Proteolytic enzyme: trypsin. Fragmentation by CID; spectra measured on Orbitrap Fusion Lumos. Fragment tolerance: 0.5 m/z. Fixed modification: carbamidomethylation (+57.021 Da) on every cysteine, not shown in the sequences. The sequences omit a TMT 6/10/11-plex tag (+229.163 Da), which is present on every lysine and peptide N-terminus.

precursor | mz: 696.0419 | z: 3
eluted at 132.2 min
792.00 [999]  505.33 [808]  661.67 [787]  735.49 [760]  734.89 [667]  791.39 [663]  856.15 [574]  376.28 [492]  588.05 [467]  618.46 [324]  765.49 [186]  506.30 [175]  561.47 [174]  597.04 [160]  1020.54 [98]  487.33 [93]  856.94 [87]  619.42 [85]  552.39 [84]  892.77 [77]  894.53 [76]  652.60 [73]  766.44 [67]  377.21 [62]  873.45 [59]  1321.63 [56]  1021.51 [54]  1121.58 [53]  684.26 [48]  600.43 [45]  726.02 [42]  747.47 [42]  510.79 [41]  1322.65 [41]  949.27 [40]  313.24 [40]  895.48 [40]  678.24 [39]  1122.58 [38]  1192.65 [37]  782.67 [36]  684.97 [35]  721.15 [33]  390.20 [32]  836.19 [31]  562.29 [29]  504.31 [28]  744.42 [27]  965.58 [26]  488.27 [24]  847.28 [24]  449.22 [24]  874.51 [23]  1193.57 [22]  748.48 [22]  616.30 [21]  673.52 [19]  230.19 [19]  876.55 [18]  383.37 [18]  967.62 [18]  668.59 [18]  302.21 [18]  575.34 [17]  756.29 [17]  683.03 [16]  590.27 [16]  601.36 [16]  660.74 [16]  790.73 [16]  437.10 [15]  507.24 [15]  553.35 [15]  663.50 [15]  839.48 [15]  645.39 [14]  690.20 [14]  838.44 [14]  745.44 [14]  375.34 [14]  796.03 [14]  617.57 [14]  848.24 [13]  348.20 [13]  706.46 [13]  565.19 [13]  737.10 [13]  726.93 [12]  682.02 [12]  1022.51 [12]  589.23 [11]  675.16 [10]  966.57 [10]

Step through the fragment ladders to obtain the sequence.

The precursor ion at m/z 696.0419 carries charge 3+, so its neutral mass is 2085.104 Da.

y ladder (C-terminus first), start = water + proton (19.018):
y1 376.28: +357.26 = K(+229.16)
y2 505.33: +129.05 = E
y3 618.46: +113.13 = L/I
y4 765.49: +147.03 = F
y5 894.53: +129.04 = E
y6 965.58: +71.05 = A
The last y ion falls 1120.53 short of MH+, which corresponds to a gap, not read here

Reading from the N-terminal end, the b series starts at a proton (1.007):
b? 616.30: +615.29 = a gap, not read here
b? 744.42: +128.12 = Q
b? 873.45: +129.03 = E
b? 1020.54: +147.09 = F
b? 1121.58: +101.04 = T
b? 1192.65: +71.07 = A
b? 1321.63: +128.98 = E

Together the steps give [gap 615.29]QEFTAEFLEK, with each open stretch written as its mass. Leu and Ile weigh the same, so both are written L.

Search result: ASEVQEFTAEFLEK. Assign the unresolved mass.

The gap of 615.29 is [TMT6plex]-ASEV, calculated 615.343.
Peptide mass: 2085.104 Da (calculated).

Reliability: almost certain, 99%
Explained peaks: [(376.28, "y1"), (505.33, "y2"), (618.46, "y3"), (765.49, "y4"), (894.53, "y5"), (965.58, "y6"), (616.30, "b4"), (744.42, "b5"), (873.45, "b6"), (1020.54, "b7"), (510.79, "b7^2"), (1121.58, "b8"), (561.47, "b8^2"), (1192.65, "b9"), (597.04, "b9^2"), (1321.63, "b10"), (661.67, "b10^2"), (734.89, "b11^2"), (791.39, "b12^2"), (856.15, "b13^2"), (487.33, "y2-H2O"), (600.43, "y3-H2O"), (747.47, "y4-H2O"), (552.39, "b8-H2O^2"), (588.05, "b9-H2O^2"), (726.02, "b11-H2O^2"), (377.21, "y1+i"), (506.30, "y2+i"), (601.36, "y3-H2O+i"), (619.42, "y3+i"), (745.44, "b5+i"), (766.44, "y4+i"), (874.51, "b6+i"), (895.48, "y5+i"), (966.57, "y6+i"), (1021.51, "b7+i"), (1122.58, "b8+i"), (1193.57, "b9+i"), (1322.65, "b10+i")]